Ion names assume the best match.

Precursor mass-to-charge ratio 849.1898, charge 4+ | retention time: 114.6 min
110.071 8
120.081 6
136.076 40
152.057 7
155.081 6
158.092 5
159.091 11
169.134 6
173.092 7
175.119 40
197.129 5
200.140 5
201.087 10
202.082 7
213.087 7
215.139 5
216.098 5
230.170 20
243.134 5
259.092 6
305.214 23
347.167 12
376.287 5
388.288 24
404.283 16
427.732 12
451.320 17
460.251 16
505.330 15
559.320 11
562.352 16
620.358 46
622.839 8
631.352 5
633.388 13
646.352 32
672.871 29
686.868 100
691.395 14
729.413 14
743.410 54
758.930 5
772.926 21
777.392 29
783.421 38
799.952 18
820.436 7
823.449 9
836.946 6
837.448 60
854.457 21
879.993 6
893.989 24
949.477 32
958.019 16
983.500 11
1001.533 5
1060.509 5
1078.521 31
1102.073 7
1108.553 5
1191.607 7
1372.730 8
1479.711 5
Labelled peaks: 175.119 is y1, 347.167 is y3, 460.251 is y4, 559.320 is y5, 646.352 is y6, 777.392 is y7, 949.477 is y9, 1078.521 is y10, 1191.607 is y11, 1479.711 is y14, 404.283 is b1, 505.330 is b2, 620.358 is b3, 783.421 is b4, 854.457 is b5, 983.500 is b6, 772.926 is b8^2+, 837.448 is b9^2+, 893.989 is b10^2+, 958.019 is b11^2+, 1001.533 is b12^2+, 1102.073 is b14^2+, 158.092 is y1-NH3, 1060.509 is y10-H2O, 376.287 is a1, 155.081 is int(TA-H2O), 173.092 is int(TA), 201.087 is int(AE), 202.082 is int(SN), 215.139 is int(EI-CO), 216.098 is int(QS), 243.134 is int(EI), 259.092 is int(EE), 562.352 is int(EK(tmtpro)), 691.395 is int(EEK(tmtpro)), 820.436 is int(EEK(tmtpro)E), 136.076 is imm Y, 305.214 is tag ion
First choice: (tmtpro)-VTDYAEEK(tmtpro)EIQSSNLETAMSVIGDR [near certain]
PTMs: a TMTpro tag on the N-terminus and a TMTpro tag on K8
Formula: C132[13C]14H239N33[15N]4O52S
Theoretical neutral mass: 3392.7267 Da
Precursor mass error: +1.0 ppm
Source protein: Huntingtin-interacting protein K (HYPK, Q9NX55)
Residues: 38-62
Residues the ladder does not order: E7-K8, S13-N14, T17-A18, G23-D24

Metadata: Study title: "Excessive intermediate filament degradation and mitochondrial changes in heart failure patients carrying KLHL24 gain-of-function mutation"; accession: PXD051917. The material is from Homo sapiens. Proteins were proteolysed with trypsin. MS2 spectra: HCD, acquired on Orbitrap Exploris 480.